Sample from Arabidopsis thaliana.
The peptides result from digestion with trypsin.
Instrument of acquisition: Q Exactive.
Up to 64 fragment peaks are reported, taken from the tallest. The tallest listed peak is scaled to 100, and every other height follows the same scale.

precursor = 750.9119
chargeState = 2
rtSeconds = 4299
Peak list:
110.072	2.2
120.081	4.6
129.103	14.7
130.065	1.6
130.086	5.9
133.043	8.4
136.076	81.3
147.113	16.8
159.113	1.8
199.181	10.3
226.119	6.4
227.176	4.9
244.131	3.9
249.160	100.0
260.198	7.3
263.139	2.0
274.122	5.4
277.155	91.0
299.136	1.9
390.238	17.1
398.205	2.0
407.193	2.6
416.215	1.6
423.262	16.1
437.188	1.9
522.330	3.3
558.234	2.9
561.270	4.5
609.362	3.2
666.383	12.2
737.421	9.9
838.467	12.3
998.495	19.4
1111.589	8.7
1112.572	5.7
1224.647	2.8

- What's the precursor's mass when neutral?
  First m/z − 1.00728, then × 2: 1499.809 Da.

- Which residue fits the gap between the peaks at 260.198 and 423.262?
  The gap amounts to 163.064; the matching residue is tyrosine (Y) at residue mass 163.063.

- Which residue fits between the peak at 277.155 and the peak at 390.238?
  Taking the difference yields 113.083, in agreement with leucine or isoleucine (L/I), residue mass 113.084.

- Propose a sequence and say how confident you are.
    LYLLC[Carbamidomethyl]TAGSVYIK [99%]

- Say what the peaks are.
  y1+ 147.113
y2+ 260.198
y3+ 423.262
y4+ 522.330
y5+ 609.362
y6+ 666.383
y7+ 737.421
y8+ 838.467
y9+ 998.495
y10+ 1111.589
b2+ 277.155
b3+ 390.238
y1-H2O+ 129.103
y1-NH3+ 130.086
a2+ 249.160
internal LL-CO 199.181
internal GSV-H2O 226.119
internal LL 227.176
internal GSV 244.131
internal VY 263.139
internal LC[Carbamidomethyl] 274.122
internal GSVY 407.193
C(cam) immonium 133.043
Y immonium 136.076

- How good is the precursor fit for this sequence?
  Computed m/z 750.9102, giving +2.3 ppm error.

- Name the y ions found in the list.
  y1, y2, y3, y4, y5, y6, y7, y8, y9 and y10.